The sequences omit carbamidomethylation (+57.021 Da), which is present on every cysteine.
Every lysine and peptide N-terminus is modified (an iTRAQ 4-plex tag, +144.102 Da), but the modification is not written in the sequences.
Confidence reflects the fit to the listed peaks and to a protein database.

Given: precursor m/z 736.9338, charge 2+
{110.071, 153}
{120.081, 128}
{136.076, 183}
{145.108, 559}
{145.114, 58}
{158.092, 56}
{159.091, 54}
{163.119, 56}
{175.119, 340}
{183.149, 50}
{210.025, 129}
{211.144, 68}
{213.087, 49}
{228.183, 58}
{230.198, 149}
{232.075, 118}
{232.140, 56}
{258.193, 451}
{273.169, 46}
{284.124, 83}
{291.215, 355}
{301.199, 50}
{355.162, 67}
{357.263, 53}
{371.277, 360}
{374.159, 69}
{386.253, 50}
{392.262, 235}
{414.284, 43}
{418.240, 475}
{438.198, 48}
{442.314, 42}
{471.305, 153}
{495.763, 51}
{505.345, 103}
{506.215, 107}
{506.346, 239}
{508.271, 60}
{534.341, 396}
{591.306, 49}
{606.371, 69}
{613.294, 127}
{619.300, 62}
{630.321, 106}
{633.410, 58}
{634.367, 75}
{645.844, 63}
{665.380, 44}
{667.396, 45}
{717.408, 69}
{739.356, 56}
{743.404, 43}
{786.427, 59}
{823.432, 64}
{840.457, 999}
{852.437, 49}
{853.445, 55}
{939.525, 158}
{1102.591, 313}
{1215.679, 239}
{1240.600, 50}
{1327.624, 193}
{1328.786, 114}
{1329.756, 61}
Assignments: 175.119 = y1, 418.240 = y4, 630.321 = y6, 743.404 = y7, 840.457 = y8, 939.525 = y9, 1102.591 = y10, 1215.679 = y11, 258.193 = b1, 371.277 = b2, 534.341 = b3, 633.410 = b4, 158.092 = y1-NH3, 613.294 = y6-NH3, 823.432 = y8-NH3, 230.198 = a1, 506.346 = a3, 183.149 = internal PL-CO, 211.144 = internal PL, 213.087 = internal PD, 284.124 = internal PDA, 355.162 = internal PDAA, 136.076 = Imm-Y, 145.108 = whole tag
Putative peptide: IIYVPLPDAATR 0.99
Molecular formula: C66[13C]3H113N16[15N]O18 | Precursor mass error: +0.7 ppm | Backbone bonds with an ion: 8 of 11 | Protein match: ATPase family gene 2 protein homolog A (Afg2a, Q3UMC0) | Residues: 791-802 | Species: Mus musculus | Residues the ladder does not order: P7-D8, A9-T11

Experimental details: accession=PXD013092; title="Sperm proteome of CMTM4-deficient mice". Sample species: Mus musculus. Experimental condition: material: sperm; itraq mix: Cmtm4 knockout and wild type. The digesting enzyme was trypsin. The instrument was Q Exactive.